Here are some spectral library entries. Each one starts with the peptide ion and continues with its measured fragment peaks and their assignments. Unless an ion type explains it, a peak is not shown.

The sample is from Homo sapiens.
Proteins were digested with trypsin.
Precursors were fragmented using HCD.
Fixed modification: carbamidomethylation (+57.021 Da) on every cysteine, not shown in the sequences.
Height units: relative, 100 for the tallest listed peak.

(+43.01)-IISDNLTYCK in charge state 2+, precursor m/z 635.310
1113.533 / 25% = y_9+
1000.442 / 56% = y_8+
913.411 / 13% = y_7+
798.385 / 16% = y_6+
571.254 / 19% = y_4+
470.207 / 20% = y_3+
430.195 / 5% = int(ISDN)
324.102 / 3% = int(YC)
317.110 / 5% = int(SDN)
307.143 / 30% = y_2+
290.117 / 3% = y_2-NH3+
270.182 / 15% = b_2+
201.124 / 28% = int(IS)
173.129 / 6% = int(IS-CO)
157.097 / 73% = b_1+
147.113 / 23% = y_1+
136.076 / 23% = immonium Y
133.044 / 4% = immonium C(cam)
130.087 / 13% = y_1-NH3+
129.103 / 100% = a_1+
Match confidence: 99%

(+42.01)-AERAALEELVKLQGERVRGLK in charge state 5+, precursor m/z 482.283
748.479 / 18% = y_13++
691.929 / 55% = y_12++
654.352 / 49% = b_6+
642.396 / 69% = y_11++
623.039 / 18% = y_16+++
585.344 / 56% = y_15+++
578.348 / 67% = y_10++
570.335 / 22% = y_10-NH3++ iso1
569.835 / 19% = y_10-NH3++
541.268 / 100% = b_5+
513.279 / 23% = a_5+
499.319 / 32% = y_13+++
470.232 / 44% = b_4+
461.622 / 21% = y_12+++
399.195 / 22% = b_3+
147.112 / 22% = y_1+
130.085 / 18% = y_1-NH3+
129.102 / 96% = y_1-H2O+
114.055 / 29% = b_1+
102.055 / 75% = immonium E
Match confidence: 99%